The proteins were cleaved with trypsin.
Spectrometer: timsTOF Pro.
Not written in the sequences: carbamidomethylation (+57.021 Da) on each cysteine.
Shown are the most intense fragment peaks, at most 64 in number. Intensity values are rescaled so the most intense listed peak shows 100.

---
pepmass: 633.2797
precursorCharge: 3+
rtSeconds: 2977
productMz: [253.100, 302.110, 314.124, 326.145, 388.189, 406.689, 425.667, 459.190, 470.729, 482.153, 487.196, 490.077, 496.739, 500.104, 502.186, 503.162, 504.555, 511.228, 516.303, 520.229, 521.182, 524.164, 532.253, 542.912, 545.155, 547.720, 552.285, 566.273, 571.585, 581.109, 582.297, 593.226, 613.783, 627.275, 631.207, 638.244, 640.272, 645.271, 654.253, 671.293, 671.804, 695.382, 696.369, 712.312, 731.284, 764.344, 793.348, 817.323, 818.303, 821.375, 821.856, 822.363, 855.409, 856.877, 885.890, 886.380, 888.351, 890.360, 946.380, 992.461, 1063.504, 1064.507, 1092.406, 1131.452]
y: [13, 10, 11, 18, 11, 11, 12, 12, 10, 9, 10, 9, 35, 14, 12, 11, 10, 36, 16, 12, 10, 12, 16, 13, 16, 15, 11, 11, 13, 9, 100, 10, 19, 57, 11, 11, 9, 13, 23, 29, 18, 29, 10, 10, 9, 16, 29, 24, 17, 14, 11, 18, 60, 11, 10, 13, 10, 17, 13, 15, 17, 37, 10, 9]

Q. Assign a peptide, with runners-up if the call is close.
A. QGAGGWDYAHCLPYFR
Match probability: 99%

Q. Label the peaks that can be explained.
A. y4 582.297, y6 855.409, precursor-H2O^3 627.275, y7^2 496.739, y10^2 671.293, y5 695.382, b8-H2O 817.323, b7-H2O 654.253, y9^2 613.783, b8-NH3 818.303, y8 1063.504, y11^2 764.344, y8^2 532.253, y7 992.461, y13^2 821.375, y14^3 571.585, y14^2 856.877, b9-H2O 888.351, b11-H2O^2 593.226, internal-WD 302.110